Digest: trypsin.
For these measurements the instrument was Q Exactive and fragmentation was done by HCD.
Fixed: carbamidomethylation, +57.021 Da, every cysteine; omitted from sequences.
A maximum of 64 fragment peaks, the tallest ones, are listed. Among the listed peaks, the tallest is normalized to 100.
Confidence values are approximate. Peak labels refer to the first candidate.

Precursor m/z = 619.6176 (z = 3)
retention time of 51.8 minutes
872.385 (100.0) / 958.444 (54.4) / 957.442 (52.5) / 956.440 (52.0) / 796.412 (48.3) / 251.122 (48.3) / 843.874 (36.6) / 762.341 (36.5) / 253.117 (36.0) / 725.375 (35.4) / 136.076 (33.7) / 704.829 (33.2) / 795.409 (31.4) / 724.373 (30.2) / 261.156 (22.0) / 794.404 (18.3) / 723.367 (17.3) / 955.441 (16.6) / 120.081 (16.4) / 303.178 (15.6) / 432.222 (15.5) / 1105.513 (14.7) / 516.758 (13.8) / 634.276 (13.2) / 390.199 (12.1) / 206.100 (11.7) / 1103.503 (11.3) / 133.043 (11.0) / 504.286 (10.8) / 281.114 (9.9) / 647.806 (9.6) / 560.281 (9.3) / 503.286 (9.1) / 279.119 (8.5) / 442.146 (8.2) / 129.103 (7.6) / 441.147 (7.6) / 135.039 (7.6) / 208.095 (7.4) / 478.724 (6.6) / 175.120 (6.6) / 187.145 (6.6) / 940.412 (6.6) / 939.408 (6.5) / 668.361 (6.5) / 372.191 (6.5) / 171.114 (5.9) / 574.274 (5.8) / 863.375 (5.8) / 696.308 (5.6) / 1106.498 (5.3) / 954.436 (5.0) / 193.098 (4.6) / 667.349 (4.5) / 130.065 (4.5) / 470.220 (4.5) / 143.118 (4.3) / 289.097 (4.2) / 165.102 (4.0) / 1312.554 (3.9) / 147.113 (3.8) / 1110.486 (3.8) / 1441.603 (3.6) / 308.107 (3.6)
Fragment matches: y1 +R (175.12), y2 +Q (303.18), y3 +E (432.22), y5 +SD (634.28), y8++ +REL (516.76), y9++ +D (574.27), y10++ +F (647.81), y11++ +N (704.83), y12++ +D (762.34), y13++ +Y (843.87), y14++ +G (872.39), b2 +LG (171.11), b9 (1110.49), y14-H2O++ (863.38), a2 (143.12), imm F (120.08), imm Y (136.08)
Call: LGYDNFDRELSDEQR
Confidence: 0.99
Modified residues: none | Calculated mass: 1855.8337 Da | Precursor error: -1.5 ppm | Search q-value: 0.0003 | Observed mass: 1855.831 Da